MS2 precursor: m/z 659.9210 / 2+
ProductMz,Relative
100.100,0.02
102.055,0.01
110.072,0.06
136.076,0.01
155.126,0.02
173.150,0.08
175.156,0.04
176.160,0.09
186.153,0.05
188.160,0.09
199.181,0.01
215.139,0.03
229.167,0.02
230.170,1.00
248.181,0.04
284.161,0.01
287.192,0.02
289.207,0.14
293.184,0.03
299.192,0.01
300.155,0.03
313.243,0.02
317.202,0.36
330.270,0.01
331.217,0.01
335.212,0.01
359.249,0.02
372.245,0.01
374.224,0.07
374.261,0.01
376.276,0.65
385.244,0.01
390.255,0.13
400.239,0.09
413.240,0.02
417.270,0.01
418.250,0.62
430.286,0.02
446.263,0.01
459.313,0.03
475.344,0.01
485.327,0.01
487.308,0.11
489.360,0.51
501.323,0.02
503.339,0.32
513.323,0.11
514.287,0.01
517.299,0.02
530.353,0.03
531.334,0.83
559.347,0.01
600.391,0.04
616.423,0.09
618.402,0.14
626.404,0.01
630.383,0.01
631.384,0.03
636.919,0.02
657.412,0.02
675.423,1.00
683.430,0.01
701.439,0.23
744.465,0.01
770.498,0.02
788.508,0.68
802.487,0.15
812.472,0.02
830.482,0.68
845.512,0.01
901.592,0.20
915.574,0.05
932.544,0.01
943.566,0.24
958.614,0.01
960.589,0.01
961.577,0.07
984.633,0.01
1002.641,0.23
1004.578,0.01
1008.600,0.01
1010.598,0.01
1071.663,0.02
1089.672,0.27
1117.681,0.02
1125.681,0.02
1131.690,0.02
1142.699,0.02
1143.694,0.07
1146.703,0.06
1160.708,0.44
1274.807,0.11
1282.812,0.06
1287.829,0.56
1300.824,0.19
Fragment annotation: y1 376.276 | y2 489.360 | y3 618.402 | y4 675.423 | y5 788.508 | y6 901.592 | y7 1002.641 | b1 317.202 | b2 418.250 | b3 531.334 | b5 701.439 | b6 830.482 | b7 943.566 | y1-NH3 359.249 | y3-H2O 600.391 | y4-H2O 657.412 | y5-H2O 770.498 | y7-H2O 984.633 | b2-H2O 400.239 | b3-H2O 513.323 | b4-H2O 626.404 | b5-H2O 683.430 | b6-H2O 812.472 | a1 289.207 | a2 390.255 | a3 503.339 | a6 802.487 | a7 915.574 | int TI 215.139 | int IGE 300.155 | int TIIG 385.244 | int IIGE 413.240 | Imm-E 102.055 | tag ion 230.170
Possible peptides:
  (tmt)-STIIGEIK(tmt) (confidence 99%)
Mods: a TMT 6/10/11-plex tag on the N-terminus and a TMT 6/10/11-plex tag on K8
Molecular formula: C54[13C]8H109N11[15N]2O17
Error: +0.1 ppm
Share of listed intensity explained: 73%
Bonds covered: 7 of 7
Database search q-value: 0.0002
Neutral mass: 1317.827 Da
Order taken from the database: none

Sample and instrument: Sample species: Staphylococcus aureus. Recorded for this sample: tmt mix: ticagrelor doses and temperatures (2D thermal proteome profiling). The protease here was trypsin. Measured on Q Exactive.